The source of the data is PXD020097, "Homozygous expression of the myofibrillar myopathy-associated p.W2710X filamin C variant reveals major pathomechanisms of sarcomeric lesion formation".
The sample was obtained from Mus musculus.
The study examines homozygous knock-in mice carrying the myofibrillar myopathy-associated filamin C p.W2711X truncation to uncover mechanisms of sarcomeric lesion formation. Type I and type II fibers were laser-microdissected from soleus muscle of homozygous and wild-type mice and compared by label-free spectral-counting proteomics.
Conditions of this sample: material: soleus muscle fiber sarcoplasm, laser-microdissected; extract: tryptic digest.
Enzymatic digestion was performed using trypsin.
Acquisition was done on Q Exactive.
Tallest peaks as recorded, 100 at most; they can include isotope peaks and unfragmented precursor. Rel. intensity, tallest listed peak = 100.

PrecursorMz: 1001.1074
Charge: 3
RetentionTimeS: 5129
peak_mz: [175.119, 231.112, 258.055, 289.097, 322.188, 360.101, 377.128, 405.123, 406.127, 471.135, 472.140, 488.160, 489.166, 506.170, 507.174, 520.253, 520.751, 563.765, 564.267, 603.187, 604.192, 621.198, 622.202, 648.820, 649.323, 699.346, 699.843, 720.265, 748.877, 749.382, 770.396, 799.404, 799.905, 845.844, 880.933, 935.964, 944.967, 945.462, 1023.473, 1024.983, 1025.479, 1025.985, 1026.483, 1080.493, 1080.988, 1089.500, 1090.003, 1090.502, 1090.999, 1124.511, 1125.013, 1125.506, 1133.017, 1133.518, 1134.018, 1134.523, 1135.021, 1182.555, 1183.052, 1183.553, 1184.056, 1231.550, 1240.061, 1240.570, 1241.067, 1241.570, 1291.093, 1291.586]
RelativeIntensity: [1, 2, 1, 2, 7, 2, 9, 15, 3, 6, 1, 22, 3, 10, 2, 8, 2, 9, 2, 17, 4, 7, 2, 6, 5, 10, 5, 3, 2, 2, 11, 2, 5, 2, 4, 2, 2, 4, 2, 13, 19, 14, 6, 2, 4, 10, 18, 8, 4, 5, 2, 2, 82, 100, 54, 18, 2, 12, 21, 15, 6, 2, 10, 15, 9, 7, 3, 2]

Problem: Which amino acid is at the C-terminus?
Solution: R, arginine.

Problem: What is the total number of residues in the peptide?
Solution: The peptide is 25 residues long.

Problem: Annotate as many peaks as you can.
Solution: 175.119 y1; 258.055 b2-NH3; 289.097 int. C[Carbamidomethyl]Q; 322.188 y2; 405.123 b3-NH3; 406.127 b3-NH3 isotope; 506.170 b4-NH3; 507.174 b4-NH3 isotope; 520.253 y8++; 520.751 y8++ isotope; 563.765 y9++; 564.267 y9++ isotope; 621.198 b5-NH3; 622.202 b5-NH3 isotope; 648.820 y11++; 649.323 y11++ isotope; 699.346 y12++; 699.843 y12++ isotope; 720.265 b6-NH3; 748.877 y13++; 749.382 y13++ isotope; 770.396 y5; 799.404 y14++; 880.933 y15++; 935.964 y16-H2O++; 944.967 y16++; 1024.983 y17++; 1025.479 y17++ isotope; 1025.985 y17++ 2nd isotope; 1026.483 y17++ 3rd isotope; 1080.493 y18-H2O++; 1080.988 y18-NH3++; 1089.500 y18++; 1090.003 y18++ isotope; 1090.502 y18++ 2nd isotope; 1090.999 y18++ 3rd isotope; 1124.511 y19-NH3++; 1125.013 y19-NH3++ isotope; 1125.506 y19-NH3++ 2nd isotope; 1133.017 y19++; 1133.518 y19++ isotope; 1134.018 y19++ 2nd isotope; 1134.523 y19++ 3rd isotope; 1182.555 y20++; 1183.052 y20++ isotope; 1183.553 y20++ 2nd isotope; 1184.056 y20++ 3rd isotope; 1231.550 y21-NH3++; 1240.061 y21++; 1240.570 y21++ isotope; 1241.067 y21++ 2nd isotope; 1241.570 y21++ 3rd isotope

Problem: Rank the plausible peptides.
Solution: C[Carbamidomethyl]NFTDVSEC[Carbamidomethyl]QYTVTGLSPGDRYEFR (99%)

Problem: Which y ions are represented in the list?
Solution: y1, y2, y5, y8, y9, y11, y12, y13, y14, y15, y16, y17, y18, y19, y20 and y21.